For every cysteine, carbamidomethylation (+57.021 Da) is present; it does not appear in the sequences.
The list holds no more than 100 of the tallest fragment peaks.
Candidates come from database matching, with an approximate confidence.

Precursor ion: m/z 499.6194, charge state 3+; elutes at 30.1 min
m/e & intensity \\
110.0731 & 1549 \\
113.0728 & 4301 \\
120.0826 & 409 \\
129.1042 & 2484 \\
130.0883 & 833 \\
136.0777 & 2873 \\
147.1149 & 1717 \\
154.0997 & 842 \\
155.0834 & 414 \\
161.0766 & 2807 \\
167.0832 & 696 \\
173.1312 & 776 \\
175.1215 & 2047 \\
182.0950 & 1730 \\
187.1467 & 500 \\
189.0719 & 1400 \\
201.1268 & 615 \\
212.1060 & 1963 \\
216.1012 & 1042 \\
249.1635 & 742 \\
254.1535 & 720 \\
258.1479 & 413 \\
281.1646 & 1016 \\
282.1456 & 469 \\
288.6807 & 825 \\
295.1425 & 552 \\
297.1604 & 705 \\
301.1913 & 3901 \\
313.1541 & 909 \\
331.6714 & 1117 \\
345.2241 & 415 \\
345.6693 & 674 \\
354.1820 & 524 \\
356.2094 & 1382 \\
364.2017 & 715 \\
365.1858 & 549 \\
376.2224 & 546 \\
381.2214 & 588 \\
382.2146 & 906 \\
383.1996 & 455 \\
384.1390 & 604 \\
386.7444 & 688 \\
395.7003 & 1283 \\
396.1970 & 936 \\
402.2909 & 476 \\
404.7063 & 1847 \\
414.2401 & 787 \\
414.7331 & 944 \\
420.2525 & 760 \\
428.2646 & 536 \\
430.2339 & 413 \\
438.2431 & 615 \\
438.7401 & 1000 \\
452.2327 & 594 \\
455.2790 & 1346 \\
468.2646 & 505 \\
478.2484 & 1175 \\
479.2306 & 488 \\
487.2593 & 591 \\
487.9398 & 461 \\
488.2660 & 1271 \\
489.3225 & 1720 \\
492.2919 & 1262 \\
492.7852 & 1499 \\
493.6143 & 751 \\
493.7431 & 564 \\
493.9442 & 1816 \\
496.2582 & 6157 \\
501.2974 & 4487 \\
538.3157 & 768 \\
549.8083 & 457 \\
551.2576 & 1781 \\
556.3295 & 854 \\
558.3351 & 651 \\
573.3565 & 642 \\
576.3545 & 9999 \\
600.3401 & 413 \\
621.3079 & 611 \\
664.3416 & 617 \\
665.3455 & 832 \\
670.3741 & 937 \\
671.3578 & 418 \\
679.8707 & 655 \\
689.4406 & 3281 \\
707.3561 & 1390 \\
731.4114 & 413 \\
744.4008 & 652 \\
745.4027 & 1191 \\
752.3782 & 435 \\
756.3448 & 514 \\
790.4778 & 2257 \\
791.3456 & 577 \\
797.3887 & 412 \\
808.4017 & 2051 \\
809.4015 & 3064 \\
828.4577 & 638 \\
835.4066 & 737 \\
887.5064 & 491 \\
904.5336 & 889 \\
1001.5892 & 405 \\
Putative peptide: QAVT[-18.0106]NPNTISSVKR
Certainty: fairly high
Alternative assignments: none
Formula: C63H109N21O21
Calculated mass: 1495.8107 Da
Mass error: +17.1 ppm
Explained intensity: 46%
Bonds covered: 9 of 13
Species: Carnobacterium maltaromaticum
Residues the ladder does not order: Q1-T4, V12-K13
Peak identities:
175.1215,y1
402.2909,y3
489.3225,y4
576.3545,y5
288.6807,y5(2+)
689.4406,y6
345.2241,y6(2+)
904.5336,y8
1001.5892,y9
501.2974,y9(2+)
382.2146,b4
496.2582,b5
707.3561,b7
808.4017,b8
386.7444,y7-H2O(2+)
887.5064,y8-NH3
492.2919,y9-H2O(2+)
492.7852,y9-NH3(2+)
549.8083,y10-NH3(2+)
182.0950,b2-H2O
281.1646,b3-H2O
282.1456,b3-NH3
364.2017,b4-H2O
365.1858,b4-NH3
478.2484,b5-H2O
479.2306,b5-NH3
468.2646,a5
493.6143,prec-H2O(3+)
493.9442,prec-NH3(3+)
173.1312,internal IS-CO
201.1268,internal IS
212.1060,internal NP
216.1012,internal NT
254.1535,internal AVT[-18.0106]
295.1425,internal T[-18.0106]NP
297.1604,internal VT[-18.0106]N
313.1541,internal PNT

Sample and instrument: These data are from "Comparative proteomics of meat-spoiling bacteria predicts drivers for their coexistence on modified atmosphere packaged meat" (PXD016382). Experimental condition: material: bacterial cells; medium: meat simulation medium; time: exponential growth phase. Digestion enzyme: trypsin. Fragment spectra were generated by HCD and measured on Q Exactive HF-X.